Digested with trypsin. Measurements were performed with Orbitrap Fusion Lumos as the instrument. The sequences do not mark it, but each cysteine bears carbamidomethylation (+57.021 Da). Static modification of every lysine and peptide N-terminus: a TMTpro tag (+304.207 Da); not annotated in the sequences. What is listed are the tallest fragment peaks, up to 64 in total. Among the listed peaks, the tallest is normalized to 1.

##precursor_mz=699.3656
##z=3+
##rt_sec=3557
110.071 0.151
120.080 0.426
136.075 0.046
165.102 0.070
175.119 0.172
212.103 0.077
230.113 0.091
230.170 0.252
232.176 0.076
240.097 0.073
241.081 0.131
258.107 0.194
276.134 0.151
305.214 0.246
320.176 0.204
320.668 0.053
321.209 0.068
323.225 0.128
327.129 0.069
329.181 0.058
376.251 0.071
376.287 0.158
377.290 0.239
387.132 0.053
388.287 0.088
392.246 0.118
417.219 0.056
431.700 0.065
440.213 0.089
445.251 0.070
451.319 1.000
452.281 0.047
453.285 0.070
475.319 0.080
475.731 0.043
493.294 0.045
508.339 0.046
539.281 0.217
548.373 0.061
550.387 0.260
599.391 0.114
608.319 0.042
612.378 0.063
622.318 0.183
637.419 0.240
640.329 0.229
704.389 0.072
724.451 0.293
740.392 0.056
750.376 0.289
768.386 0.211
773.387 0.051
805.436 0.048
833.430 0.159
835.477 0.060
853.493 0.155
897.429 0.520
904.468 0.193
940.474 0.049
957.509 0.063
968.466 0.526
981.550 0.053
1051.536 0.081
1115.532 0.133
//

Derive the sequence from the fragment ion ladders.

Precursor (3+) at m/z 699.3656: neutral mass 2095.075 Da.

y-ion series, C-terminus onward, starting at 19.018 (water plus a proton):
y1 451.319: +432.301 = K(+304.21)
y2 550.387: +99.068 = V
y3 637.419: +87.032 = S
y4 724.451: +87.032 = S
y5 853.493: +129.042 = E
y6 981.550: +128.057 = Q
Going from the last y ion to the whole peptide (MH+): 1114.53 = an unread stretch

Reading from the N-terminal end, the b series starts at a proton (1.007):
b1 392.246: +391.239 = S with the terminal +304.21
b2 539.281: +147.035 = M(+15.99)
b3 640.329: +101.048 = T
b4 768.386: +128.057 = Q
b5 897.429: +129.043 = E
b6 968.466: +71.037 = A
b7 1115.532: +147.066 = F

This spectrum was matched to SM[Oxidation]TQEAFQESSVK, which has a computed mass of 2095.075 Da.

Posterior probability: 99%
Marked peaks: 120.08 = immonium F; 212.10 = internal TQ-H2O; 230.11 = internal TQ; 240.10 = internal QE-H2O; 258.11 = internal QE; 276.13 = internal FQ; 305.21 = cleaved tag; 392.25 = b1+; 451.32 = y1+; 539.28 = b2+; 550.39 = y2+; 622.32 = b3-H2O+; 637.42 = y3+; 640.33 = b3+; 704.39 = b4-CH4SO+; 724.45 = y4+; 740.39 = a4+; 750.38 = b4-H2O+; 768.39 = b4+; 833.43 = b5-CH4SO+; 835.48 = y5-H2O+; 853.49 = y5+; 897.43 = b5+; 904.47 = b6-CH4SO+; 940.47 = a6+; 968.47 = b6+; 981.55 = y6+; 1051.54 = b7-CH4SO+; 1115.53 = b7+